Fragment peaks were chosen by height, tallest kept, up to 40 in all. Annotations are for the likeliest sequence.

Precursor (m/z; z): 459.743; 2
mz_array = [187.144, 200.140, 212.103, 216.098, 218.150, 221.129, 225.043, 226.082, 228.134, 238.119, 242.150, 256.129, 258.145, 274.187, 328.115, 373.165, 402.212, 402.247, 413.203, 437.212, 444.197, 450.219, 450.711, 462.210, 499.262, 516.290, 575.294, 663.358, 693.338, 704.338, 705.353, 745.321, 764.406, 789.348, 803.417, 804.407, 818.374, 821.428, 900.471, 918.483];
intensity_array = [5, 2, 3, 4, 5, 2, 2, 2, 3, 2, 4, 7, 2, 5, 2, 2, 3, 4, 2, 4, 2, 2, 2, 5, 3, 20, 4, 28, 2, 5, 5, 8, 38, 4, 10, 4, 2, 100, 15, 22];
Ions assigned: 274.187 [y2 +VR]; 402.247 [y3 +Q]; 516.290 [y4 +N]; 663.358 [y5 +F]; 764.406 [y6 +T]; 821.428 [y7 +G]; 256.129 [b3 +PGT]; 499.262 [y4-17]; 803.417 [y7-18]; 804.407 [y7-17]; 402.212 [y7-18^2]; 238.119 [b3-18]; 228.134 [a3]; 918.483 [p]
Sequence: PGTFNQVR (prob. 99%)
Elemental formula: C40H63N13O12 | Bond coverage: 6 of 7 | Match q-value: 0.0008 | Protein: Bud site selection protein 6 (BUD6, P41697) | Residues: 698-705 | Residues the ladder does not order: V7-R8

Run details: Sample origin: Saccharomyces cerevisiae. Conditions of this sample: material: affinity pull-down eluate. The sample was digested using trypsin. The peptides were measured on Orbitrap Fusion Lumos. Processing: isotope clusters collapsed and converted to charge 1; other peaks left as measured.